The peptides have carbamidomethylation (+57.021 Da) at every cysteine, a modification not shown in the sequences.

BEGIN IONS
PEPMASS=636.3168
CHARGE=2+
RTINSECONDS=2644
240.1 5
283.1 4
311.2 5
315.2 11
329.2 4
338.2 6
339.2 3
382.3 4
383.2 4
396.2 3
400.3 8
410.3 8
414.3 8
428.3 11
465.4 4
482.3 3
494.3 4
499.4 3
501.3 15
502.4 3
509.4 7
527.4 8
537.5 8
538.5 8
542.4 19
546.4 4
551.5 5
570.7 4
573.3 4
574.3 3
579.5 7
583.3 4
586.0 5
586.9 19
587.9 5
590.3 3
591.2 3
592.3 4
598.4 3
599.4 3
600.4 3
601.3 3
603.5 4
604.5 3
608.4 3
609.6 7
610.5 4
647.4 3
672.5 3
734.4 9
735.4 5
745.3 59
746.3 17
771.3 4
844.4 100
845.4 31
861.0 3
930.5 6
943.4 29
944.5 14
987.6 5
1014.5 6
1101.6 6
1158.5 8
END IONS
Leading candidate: IGSAVVEDYYR
ID confidence: 0.99
Alternatives: none close
Modifications: none
Chemical formula: C57H86N14O19
Theoretical neutral mass: 1270.6194 Da
Error: -0.3 ppm
Intensity explained: 65%
Backbone bonds with an ion: 8 of 10
Source protein: C3H1-type domain-containing protein (TCDM_11532, V5B059)
Residues: 890-900
Protein's organism: Trypanosoma cruzi
Peak assignments: 338.2 (y2), 501.3 (y3), 745.3 (y5), 844.4 (y6), 943.4 (y7), 1014.5 (y8), 1101.6 (y9), 1158.5 (y10), 329.2 (b4), 428.3 (b5), 527.4 (b6), 771.3 (b8), 598.4 (y4-H2O), 542.4 (y9-H2O^2), 240.1 (b3-H2O), 311.2 (b4-H2O), 410.3 (b5-H2O), 509.4 (b6-H2O), 400.3 (a5), 502.4 (y3 isotope), 746.3 (y5 isotope), 845.4 (y6 isotope), 944.5 (y7 isotope)

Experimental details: The sample under study is from Trypanosoma cruzi Dm28c. Recorded for this sample: strain: Dm28c; treatment: pull-down bait TcSub2. For digestion, trypsin was used. MS used: LTQ Orbitrap XL ETD. MS2 resolution: low (0.5 m/z tolerance).